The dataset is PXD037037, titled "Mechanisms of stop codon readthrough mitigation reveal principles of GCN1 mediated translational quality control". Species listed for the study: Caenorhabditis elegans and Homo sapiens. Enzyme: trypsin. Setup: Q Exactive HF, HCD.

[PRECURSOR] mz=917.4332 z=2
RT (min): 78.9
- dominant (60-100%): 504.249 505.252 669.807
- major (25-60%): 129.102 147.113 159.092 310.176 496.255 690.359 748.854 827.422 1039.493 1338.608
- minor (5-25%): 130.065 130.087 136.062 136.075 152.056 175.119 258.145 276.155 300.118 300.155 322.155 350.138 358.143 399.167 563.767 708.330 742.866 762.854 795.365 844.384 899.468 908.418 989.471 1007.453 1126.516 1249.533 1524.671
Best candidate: FSDALRHPDSPDWYK
Confidence in the match: 99%
Calculated monoisotopic mass: 1832.8482 Da
Precursor mass error: +2.0 ppm
Intensity explained: 65%
Cleavages seen: 8 of 14
Observed mass: 1832.852 Da
Residues the ladder does not order: F1-D3, A4-R6, P8-D9, P11-D12
Fragment annotation: 129.102 y1-H2O, 130.087 y1-NH3, 136.075 Imm-Y, 147.113 y1, 159.092 Imm-W, 300.118 int. PDS, 300.155 int. DAL, 310.176 y2, 350.138 b3, 399.167 int. PDW, 496.255 y3, 563.767 b10++, 669.807 b12++, 690.359 b6, 708.330 y5, 742.866 y12++, 762.854 b13++, 795.365 y6, 827.422 b7, 844.384 b14++, 908.418 p-H2O++, 1007.453 y8, 1039.493 b9, 1126.516 b10, 1338.608 b12, 1524.671 b13